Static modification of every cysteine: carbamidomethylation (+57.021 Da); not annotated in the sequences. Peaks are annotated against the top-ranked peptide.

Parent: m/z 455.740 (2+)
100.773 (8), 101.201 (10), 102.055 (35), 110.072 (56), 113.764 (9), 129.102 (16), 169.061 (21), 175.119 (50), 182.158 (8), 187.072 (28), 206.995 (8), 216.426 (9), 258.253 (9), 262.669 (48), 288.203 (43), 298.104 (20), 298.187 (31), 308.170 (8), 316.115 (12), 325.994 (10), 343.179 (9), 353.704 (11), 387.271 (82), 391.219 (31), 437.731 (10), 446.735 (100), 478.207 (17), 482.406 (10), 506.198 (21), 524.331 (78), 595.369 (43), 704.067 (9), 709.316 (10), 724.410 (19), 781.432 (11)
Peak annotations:
  175.12 y1 +R
  288.20 y2 +I
  387.27 y3 +V
  524.33 y4 +H
  262.67 y4 2+
  595.37 y5 +A
  298.19 y5 2+
  724.41 y6 +E
  781.43 y7 +G
  391.22 y7 2+
  187.07 b2 +EG
  316.12 b3 +E
  353.70 y6-H2O 2+
  169.06 b2-H2O
  298.10 b3-H2O
  506.20 b5-H2O
  102.06 a1
  446.74 prec-H2O 2+
  308.17 internal-AHV
  110.07 Imm-H
Candidate: EGEAHVIR
How sure: high
Formula: C38H63N13O13
Calculated mass: 909.4668 Da
Explained intensity: 83%
Cleavages seen: 7 of 7
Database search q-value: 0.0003
From protein: Beta-carbonic anhydrase 1 (mtcA1, P9WPJ7)

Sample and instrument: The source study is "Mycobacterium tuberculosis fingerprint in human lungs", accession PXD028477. The study's record names Homo sapiens and Mycobacterium tuberculosis H37Rv. EBC lyophilised; 35 µg protein in 5% SDS, TCEP/chloroacetamide, S-Trap trypsin digestion; nanoLC C18 50 cm, 60 min gradient, Q Exactive HF-X DDA top12 HCD; Mascot search against human and M. tuberculosis H37Rv. Experimental condition: material: exhaled breath condensate; extract: total protein, trypsin digest. The sample was digested using trypsin. Instrument | Q Exactive HF-X.